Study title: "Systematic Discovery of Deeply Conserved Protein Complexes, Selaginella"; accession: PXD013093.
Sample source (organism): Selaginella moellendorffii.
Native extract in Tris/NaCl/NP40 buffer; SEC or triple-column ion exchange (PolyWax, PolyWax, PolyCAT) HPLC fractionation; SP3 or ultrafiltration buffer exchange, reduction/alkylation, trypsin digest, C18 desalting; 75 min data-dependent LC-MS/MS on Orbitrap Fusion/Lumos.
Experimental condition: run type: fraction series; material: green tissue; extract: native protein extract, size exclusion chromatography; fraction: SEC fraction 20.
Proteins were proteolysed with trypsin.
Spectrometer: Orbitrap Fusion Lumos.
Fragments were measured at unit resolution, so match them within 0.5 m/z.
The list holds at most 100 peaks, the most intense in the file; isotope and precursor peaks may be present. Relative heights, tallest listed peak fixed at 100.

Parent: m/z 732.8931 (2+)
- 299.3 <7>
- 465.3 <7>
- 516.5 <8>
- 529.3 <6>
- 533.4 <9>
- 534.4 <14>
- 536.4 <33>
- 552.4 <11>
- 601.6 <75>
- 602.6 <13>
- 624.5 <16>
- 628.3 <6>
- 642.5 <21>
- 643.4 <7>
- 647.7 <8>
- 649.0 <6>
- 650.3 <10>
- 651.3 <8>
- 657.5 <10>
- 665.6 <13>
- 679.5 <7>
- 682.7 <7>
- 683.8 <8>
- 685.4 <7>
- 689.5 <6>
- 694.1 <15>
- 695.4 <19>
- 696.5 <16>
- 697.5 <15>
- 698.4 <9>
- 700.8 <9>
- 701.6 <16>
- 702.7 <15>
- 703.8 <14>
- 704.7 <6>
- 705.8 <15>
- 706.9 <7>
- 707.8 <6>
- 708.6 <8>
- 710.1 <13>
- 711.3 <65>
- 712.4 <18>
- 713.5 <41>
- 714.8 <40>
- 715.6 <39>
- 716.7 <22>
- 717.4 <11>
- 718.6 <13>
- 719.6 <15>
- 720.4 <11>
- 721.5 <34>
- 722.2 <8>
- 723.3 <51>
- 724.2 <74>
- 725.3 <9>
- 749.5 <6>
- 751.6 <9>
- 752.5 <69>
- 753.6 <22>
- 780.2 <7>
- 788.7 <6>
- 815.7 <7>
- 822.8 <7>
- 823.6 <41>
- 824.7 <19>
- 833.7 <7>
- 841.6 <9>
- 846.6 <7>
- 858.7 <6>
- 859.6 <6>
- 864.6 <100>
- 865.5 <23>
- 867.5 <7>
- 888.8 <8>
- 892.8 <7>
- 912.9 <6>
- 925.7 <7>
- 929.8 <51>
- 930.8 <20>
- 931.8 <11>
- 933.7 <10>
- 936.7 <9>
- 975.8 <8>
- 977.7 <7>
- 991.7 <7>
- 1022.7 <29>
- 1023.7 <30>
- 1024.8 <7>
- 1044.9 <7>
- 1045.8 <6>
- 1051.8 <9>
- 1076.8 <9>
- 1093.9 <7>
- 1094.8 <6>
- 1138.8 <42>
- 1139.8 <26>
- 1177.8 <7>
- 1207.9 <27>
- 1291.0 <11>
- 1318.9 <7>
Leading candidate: TRYDNVDLVTIR (near certain)
Calculated monoisotopic mass: 1463.7732 Da
Intensity explained: 29%
Bonds covered: 10 of 11
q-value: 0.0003
Observed mass: 1463.772 Da
Assignments: 536.4 = b4, 601.6 = y5, 602.6 = y5 iso1, 682.7 = y11^2, 716.7 = y6, 724.2 = precursor-18^2, 749.5 = b6, 815.7 = y7, 846.6 = b7-18, 864.6 = b7, 865.5 = b7 iso1, 929.8 = y8, 930.8 = y8 iso1, 977.7 = b8, 1076.8 = b9, 1177.8 = b10, 1207.9 = y10, 1291.0 = b11